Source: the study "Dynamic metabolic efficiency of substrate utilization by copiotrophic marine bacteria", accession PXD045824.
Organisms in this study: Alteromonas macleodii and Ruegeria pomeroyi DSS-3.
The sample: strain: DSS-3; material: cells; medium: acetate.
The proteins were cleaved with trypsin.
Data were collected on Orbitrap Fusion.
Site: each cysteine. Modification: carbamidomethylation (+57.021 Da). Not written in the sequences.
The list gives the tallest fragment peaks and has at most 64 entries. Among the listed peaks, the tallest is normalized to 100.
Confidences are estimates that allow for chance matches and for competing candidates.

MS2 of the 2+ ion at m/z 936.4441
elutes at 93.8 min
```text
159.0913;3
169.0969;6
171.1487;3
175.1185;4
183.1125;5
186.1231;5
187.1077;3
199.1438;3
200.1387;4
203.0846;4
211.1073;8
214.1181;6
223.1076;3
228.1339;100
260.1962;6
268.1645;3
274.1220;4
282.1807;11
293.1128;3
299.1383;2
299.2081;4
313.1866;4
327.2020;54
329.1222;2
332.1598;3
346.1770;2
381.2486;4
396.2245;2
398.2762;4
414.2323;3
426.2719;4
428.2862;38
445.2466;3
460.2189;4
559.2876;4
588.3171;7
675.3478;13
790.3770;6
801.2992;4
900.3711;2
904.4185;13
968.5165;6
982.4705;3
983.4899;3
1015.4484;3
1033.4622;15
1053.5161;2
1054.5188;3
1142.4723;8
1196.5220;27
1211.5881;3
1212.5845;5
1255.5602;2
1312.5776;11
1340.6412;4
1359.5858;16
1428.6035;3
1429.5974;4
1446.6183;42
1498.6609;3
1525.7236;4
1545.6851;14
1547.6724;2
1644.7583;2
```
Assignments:
mz,ion
260.1962,y2 +LK
428.2862,y4 +PA
588.3171,y5 +C
675.3478,y6 +S
790.3770,y7 +D
904.4185,y8 +N
1033.4622,y9 +E
1196.5220,y10 +Y
1359.5858,y11 +Y
1446.6183,y12 +S
1545.6851,y13 +V
1644.7583,y14 +V
228.1339,b2 +LN
327.2020,b3 +V
426.2719,b4 +V
1015.4484,y9-H2O
1428.6035,y12-H2O
1429.5974,y12-NH3
211.1073,b2-NH3
200.1387,a2
299.2081,a3
398.2762,a4
169.0969,internal PA
171.1487,internal VV-CO
186.1231,internal NV-CO
187.1077,internal VS
199.1438,internal VV
214.1181,internal NV
282.1807,internal PAL
293.1128,internal YE
313.1866,internal NVV
Proposed peptide: LNVVSYYENDSCPALK - very high
PTMs: only the fixed ones
Chemical formula: C82H126N20O28S
Calculated monoisotopic mass: 1870.8771 Da
Share of listed intensity explained: 78%
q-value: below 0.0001
Species: Ruegeria pomeroyi